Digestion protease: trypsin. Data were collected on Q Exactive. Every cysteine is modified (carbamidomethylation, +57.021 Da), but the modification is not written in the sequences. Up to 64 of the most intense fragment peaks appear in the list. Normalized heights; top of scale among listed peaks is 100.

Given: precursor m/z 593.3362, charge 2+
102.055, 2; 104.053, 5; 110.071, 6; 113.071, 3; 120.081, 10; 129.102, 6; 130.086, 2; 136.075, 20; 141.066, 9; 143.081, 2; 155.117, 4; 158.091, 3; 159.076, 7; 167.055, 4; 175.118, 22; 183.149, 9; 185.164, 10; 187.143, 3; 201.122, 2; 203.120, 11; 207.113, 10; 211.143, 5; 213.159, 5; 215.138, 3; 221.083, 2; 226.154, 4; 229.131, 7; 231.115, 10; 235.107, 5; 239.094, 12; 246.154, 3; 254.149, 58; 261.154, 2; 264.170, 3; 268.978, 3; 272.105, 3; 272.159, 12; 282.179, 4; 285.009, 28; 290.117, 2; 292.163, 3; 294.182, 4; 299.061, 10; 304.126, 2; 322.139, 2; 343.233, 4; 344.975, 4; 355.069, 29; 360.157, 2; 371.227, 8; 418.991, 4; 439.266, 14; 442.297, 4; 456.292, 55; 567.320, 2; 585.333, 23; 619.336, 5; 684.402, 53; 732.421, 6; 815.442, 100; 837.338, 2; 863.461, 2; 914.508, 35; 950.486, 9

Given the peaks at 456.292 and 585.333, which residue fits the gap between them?
Between the peaks lies a gap of 129.041, matching glutamate (E), for which the residue mass is 129.043.

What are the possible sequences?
{"GTLVMVEPIAR": "99%"}

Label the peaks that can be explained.
102.06,E immonium
104.05,M immonium
141.07,b2-H2O
158.09,y1-NH3
159.08,b2
175.12,y1
183.15,int PI-CO
185.16,int LV-CO
187.14,int TL-CO
203.12,int VM-CO
211.14,int PI
213.16,int LV
215.14,int TL
229.13,y2-NH3
231.12,int VM
246.15,y2
254.15,b3-H2O
272.16,b3
282.18,int PIA
343.23,a4
360.16,int MVE
371.23,b4
439.27,y4-NH3
456.29,y4
567.32,y5-H2O
585.33,y5
684.40,y6
815.44,y7
914.51,y8

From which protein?
Signal peptidase I (HMPREF9195_00239, A0AA87NU48, Treponema medium), residues 78 to 88.

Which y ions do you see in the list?
y1, y2, y4, y5, y6, y7 and y8.